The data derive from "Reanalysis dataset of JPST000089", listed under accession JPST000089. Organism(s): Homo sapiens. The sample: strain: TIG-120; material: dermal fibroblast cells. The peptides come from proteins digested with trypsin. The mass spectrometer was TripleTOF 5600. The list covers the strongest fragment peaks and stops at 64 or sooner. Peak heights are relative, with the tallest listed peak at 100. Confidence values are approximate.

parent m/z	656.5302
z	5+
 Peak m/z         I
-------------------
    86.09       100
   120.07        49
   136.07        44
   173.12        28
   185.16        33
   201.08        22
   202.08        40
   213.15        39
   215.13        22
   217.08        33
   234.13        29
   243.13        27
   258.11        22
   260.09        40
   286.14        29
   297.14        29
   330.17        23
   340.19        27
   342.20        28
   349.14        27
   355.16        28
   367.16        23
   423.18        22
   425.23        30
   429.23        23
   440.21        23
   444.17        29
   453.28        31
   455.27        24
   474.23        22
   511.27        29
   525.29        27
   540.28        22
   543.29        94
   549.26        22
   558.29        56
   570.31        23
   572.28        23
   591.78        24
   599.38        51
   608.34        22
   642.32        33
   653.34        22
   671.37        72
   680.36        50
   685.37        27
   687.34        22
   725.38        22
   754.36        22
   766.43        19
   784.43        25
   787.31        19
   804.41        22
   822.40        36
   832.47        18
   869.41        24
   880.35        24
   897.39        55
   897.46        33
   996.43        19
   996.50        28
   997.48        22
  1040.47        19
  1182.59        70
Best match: VLELDTLVDNLSIDPSSGDIWVGC(+57.02)HPNGQK [0.90]
Elemental formula: C142H224N38O49S
Calculated monoisotopic mass: 3277.5925 Da
Precursor error: +6.7 ppm
Backbone bonds with an ion: 8 of 29
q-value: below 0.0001
Protein match: Serum paraoxonase/arylesterase 2 (PON2, Q15165)
Location: 260-289
Taxon: Homo sapiens
Measured neutral mass: 3277.615 Da
Ion assignments: 342.20 = b3+ | 543.29 = y5+ | 570.31 = b5+ | 591.78 = y10++ | 671.37 = b6+ | 680.36 = y6+ | 766.43 = b7-H2O+ | 784.43 = b7+ | 897.39 = y8+